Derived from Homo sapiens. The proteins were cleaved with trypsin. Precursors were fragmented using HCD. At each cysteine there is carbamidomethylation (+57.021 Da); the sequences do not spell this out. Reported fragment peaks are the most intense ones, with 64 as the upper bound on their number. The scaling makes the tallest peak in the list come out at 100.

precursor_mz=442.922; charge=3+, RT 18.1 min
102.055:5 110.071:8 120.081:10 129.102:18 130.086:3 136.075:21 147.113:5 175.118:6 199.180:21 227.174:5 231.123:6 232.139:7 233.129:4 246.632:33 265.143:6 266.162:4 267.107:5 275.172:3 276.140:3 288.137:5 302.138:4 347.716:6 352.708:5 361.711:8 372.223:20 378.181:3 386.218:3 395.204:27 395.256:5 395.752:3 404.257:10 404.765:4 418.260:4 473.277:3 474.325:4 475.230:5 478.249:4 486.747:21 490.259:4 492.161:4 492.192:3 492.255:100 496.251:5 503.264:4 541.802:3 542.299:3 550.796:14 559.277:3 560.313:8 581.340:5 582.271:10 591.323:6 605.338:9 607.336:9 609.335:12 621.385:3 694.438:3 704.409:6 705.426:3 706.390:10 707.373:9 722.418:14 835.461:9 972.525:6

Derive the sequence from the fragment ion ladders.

The neutral mass is 1325.744 Da for the 3+ precursor at m/z 442.922.

y fragments, read from the C-terminus, starting with one water and one proton (19.018):
y1 175.118: +156.100 = R
y2 232.139: +57.021 = G
y3 395.204: +163.065 = Y
y4 492.255: +97.051 = P
y5 605.338: +113.083 = L/I
y6 706.390: +101.052 = T
Step from the last y ion to MH+: 620.36 = residues left unassigned

b ions in order from the N-terminus, measured from a proton (1.007):
b2 227.174: +226.167 = possibly L/I + L/I
b? 722.418: +495.244 = residues left unassigned

b 227.174 plus y 706.390 differs from the neutral mass plus two protons by 394.19 = residues left unassigned

The steps fix <gap 226.167><gap 394.19>TLPYGR, where a mass stands for residues that they leave open. Leu and Ile weigh the same, so both are written L.

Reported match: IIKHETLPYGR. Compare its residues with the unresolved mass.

226.167 Da is II, whose residues add up to 226.168.
394.19 Da is KHE, whose residues add up to 394.196.
Its calculated mass is 1325.746 Da, and the precursor gives 1325.744.

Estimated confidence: almost certain
Peak identities:
492.255,y4
246.632,y4^2
395.204,y3
136.075,Y immonium
199.180,a2
486.747,y8^2
722.418,b6
550.796,y9^2
706.390,y6
605.338,y5
607.336,y10^2
110.071,H immonium
361.711,b6^2
232.139,y2
175.118,y1
704.409,b6-H2O
475.230,y4-NH3
102.055,E immonium
267.107,int HE
496.251,int KHET
227.174,b2
352.708,b6-H2O^2
418.260,b7^2
266.162,int KH
378.181,y3-NH3